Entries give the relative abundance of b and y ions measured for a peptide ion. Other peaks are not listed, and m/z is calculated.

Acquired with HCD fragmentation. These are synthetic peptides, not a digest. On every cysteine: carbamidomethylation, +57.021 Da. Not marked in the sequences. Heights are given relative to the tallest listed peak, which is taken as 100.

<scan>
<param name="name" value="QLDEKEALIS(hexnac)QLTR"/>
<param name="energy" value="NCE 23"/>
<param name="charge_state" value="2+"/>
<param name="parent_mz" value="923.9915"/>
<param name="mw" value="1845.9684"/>
<x>276.1666 357.1768 389.2507 486.2195 614.3144 745.9067 803.4202 807.4207 920.5048 927.4782 1033.5887 1040.5623 1233.6685</x>
<height>19 22 18 53 23 29 29 100 90 29 24 32 77</height>
<ion>"y2" "b3" "y3" "b4" "b5" "y11++" "y12++" "y5" "y6" "b8" "y7" "b9" "y9"</ion>
</scan>

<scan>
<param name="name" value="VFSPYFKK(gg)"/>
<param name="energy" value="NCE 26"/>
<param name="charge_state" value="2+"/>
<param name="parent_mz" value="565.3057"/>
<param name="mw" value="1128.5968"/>
<x>247.1441 261.1557 334.1761 350.1949 389.2507 398.7213 442.2372 515.7715 536.3191 699.3824 796.4352 883.4672 1030.5356</x>
<height>60 8 32 3 10 51 51 5 15 17 89 100 12</height>
<ion>"b2" "y1" "b3" "y4++" "y2" "y5++" "y6++" "y7++" "y3" "y4" "y5" "y6" "y7"</ion>
</scan>

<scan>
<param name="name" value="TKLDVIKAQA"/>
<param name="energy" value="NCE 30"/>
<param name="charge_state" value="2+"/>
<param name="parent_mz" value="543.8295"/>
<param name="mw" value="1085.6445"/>
<x>218.1135 230.1499 289.1506 343.2340 417.2456 458.2609 493.3057 499.3057 530.3297 557.3293 629.3981 670.4134 744.4250 798.5084 857.5091 869.5455</x>
<height>11 99 8 40 37 18 35 20 37 16 22 18 59 4 100 6</height>
<ion>"y2" "b2" "y3" "b3" "y4" "b4" "y9++" "b9++" "y5" "b5" "y6" "b6" "y7" "b7" "y8" "b8"</ion>
</scan>

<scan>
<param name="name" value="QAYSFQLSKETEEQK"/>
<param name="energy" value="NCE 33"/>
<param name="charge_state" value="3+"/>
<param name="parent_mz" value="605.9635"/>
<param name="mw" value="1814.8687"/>
<x>147.1128 200.1030 275.1714 363.1663 404.2140 446.2245 489.7405 533.2566 546.2826 610.3119 634.3043 683.8461 727.3621 763.3469 771.3596 808.8937 844.4123 891.4418 978.4738 1091.5579</x>
<height>32 17 26 26 15 15 21 20 23 19 45 57 100 48 4 39 18 27 77 41</height>
<ion>"y1" "b2" "y2" "b3" "y3" "y7++" "y8++" "y4" "y9++" "y10++" "y5" "y11++" "y12++" "y6" "b13++" "y13++" "y14++" "y7" "y8" "y9"</ion>
</scan>

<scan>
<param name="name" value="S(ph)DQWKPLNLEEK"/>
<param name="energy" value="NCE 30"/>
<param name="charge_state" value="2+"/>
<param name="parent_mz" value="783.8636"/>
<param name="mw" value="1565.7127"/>
<x>147.1128 276.1554 283.0326 405.1980 411.0912 518.2820 578.8217 597.1705 632.3250 642.8510 700.3644 842.4618 970.5568 1156.6361 1291.5719</x>
<height>12 22 3 7 13 7 8 4 6 14 7 100 24 17 4</height>
<ion>"y1" "y2" "b2" "y3" "b3" "y4" "y9++" "b4" "y5" "y10++" "y11++" "y7" "y8" "y9" "b10"</ion>
</scan>

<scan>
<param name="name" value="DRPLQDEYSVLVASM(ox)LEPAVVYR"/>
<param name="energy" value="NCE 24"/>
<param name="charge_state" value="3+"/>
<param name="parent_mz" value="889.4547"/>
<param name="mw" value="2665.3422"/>
<x>175.1190 272.1353 338.1823 437.2507 536.3191 552.7515 590.8052 602.2856 658.8277 675.8579 704.4090 708.3619 743.8804 787.3965 833.4516 860.9142 917.4562 946.5356 981.9775 1017.4636 1093.5710 1104.4956 1180.6030 1203.5641 1251.6401 1316.6481 1350.7086 1415.7166 1486.7537 1573.7856</x>
<height>10 4 21 35 6 6 6 25 52 4 100 33 23 4 58 6 8 42 8 8 13 8 31 31 31 25 17 23 13 6</height>
<ion>"y1" "b2" "y2" "y3" "y4" "b9++" "y10++" "b10++" "b11++" "y12++" "y6" "b12++" "b13++" "b14++" "y7" "b15++" "b16++" "y8" "b17++" "b8" "y9" "b9" "y10" "b10" "y11" "b11" "y12" "b12" "b13" "b14"</ion>
</scan>

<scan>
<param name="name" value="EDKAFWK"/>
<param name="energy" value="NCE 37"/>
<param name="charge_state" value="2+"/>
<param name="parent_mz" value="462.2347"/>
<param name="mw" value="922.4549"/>
<x>147.1128 245.0768 333.1921 340.2000 373.1718 397.7134 444.2089 480.2605 551.2977 591.2773 679.3926 777.3566 794.4196</x>
<height>100 4 99 8 6 6 19 40 64 7 13 1 6</height>
<ion>"y1" "b2" "y2" "y5++" "b3" "y6++" "b4" "y3" "y4" "b5" "y5" "b6" "y6"</ion>
</scan>

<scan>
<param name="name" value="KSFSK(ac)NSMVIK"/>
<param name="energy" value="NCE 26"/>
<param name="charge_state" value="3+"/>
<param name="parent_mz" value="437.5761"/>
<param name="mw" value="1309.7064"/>
<x>147.1128 216.1343 245.6565 260.1969 289.1725 310.6738 359.2653 363.2027 367.6952 411.2112 431.2468 450.2347 474.7628 490.3058 577.3378 582.8077 620.3402 691.3807 734.3832 821.4152 952.4557 1051.5240</x>
<height>100 7 3 89 3 3 57 21 4 32 12 25 4 43 81 3 36 84 11 17 14 15</height>
<ion>"y1" "b2" "y4++" "y2" "y5++" "b5++" "y3" "b3" "b6++" "b7++" "y7++" "b4" "y8++" "y4" "y5" "b10++" "b5" "y6" "b6" "b7" "b8" "b9"</ion>
</scan>